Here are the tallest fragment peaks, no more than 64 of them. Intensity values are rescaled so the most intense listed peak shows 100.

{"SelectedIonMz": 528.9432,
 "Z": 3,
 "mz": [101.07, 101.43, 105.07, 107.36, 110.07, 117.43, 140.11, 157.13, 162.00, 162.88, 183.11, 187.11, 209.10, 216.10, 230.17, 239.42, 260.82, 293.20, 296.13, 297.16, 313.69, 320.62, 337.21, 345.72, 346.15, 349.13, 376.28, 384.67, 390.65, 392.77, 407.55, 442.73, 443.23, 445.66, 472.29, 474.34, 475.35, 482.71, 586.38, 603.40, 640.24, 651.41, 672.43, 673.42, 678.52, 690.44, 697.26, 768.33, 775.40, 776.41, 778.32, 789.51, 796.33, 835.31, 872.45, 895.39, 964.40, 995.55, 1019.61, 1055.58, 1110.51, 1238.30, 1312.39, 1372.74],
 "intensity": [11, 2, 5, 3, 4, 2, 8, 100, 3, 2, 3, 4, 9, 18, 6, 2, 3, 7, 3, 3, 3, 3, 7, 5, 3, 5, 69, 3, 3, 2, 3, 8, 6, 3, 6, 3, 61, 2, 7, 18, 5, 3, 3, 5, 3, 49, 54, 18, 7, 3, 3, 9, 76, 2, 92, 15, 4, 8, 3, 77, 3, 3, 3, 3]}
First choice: AHSDGGDGVVSQVK[TMT6plex] (confidence 99%)
Chemical formula: C63[13C]4H110N19[15N]O24 | Matched intensity: 54% | Source protein: Contactin-1 (Cntn1, P12960) | Position in protein: 980-993 | Taxon: Mus musculus | Measured neutral mass: 1583.808 Da | Residues whose order the peaks leave open: A1-H2, D4-D7
Matched peaks: imm Q at 101.07, imm H at 110.07, internal VS at 187.11, b(2) at 209.10, internal SQ at 216.10, intact tag at 230.17, b(3) at 296.13, b(7)^2 at 320.62, y(4)-17^2 at 337.21, y(4)^2 at 345.72, b(8)^2 at 349.13, y(1) at 376.28, y(2) at 475.35, b(11)-18^2 at 482.71, y(3)-17 at 586.38, y(3) at 603.40, b(7) at 640.24, y(4)-18 at 672.43, y(4)-17 at 673.42, y(4) at 690.44, b(8) at 697.26, a(9) at 768.33, b(9)-18 at 778.32, y(5) at 789.51, b(9) at 796.33, b(10) at 895.39

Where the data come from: Derived from Mus musculus. Sample conditions: material: brain myelin; mixed conditions: wild type and FA2H knockout at 6, 13 and 17 months. Peptides were generated by digestion with trypsin. Mass spectrometer used: LTQ Orbitrap Velos. Fragment m/z values are singly charged equivalents where a charge could be assigned, and as recorded otherwise.